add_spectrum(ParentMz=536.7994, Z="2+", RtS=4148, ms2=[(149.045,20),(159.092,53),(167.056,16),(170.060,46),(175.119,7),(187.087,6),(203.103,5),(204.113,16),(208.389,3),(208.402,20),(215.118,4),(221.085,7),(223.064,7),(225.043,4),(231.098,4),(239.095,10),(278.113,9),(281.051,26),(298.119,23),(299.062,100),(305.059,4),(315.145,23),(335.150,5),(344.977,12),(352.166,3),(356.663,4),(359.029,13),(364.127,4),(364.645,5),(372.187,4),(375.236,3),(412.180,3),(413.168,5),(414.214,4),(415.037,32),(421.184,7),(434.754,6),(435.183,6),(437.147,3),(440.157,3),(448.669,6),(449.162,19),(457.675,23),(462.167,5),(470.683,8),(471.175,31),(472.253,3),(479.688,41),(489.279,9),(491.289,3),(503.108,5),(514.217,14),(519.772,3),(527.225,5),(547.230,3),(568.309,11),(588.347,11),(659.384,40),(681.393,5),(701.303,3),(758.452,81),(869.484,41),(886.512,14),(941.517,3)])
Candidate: WQVAVNLSR (confident)
PTMs: none
Elemental formula: C48H77N15O13
Calculated mass: 1071.5825 Da
Precursor error: +1.6 ppm
Protein match: Cadherin-2 (Cdh2, P15116)
Taxon: Mus musculus
Observed mass: 1071.584 Da
Order not fixed by the main ion series: L7-S8
Explained peaks: 175.119 = y(1), 375.236 = y(3), 489.279 = y(4), 588.347 = y(5), 659.384 = y(6), 758.452 = y(7), 886.512 = y(8), 315.145 = b(2), 414.214 = b(3), 472.253 = y(4)-NH3, 869.484 = y(8)-NH3, 434.754 = y(8)-H2O²⁺, 298.119 = b(2)-NH3, 159.092 = W immonium

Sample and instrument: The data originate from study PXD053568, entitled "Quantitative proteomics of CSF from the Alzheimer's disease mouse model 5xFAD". The sample was prepared from Mus musculus. Experimental condition: material: cerebrospinal fluid. Digestion protease: trypsin. These are HCD spectra acquired on Q Exactive HF.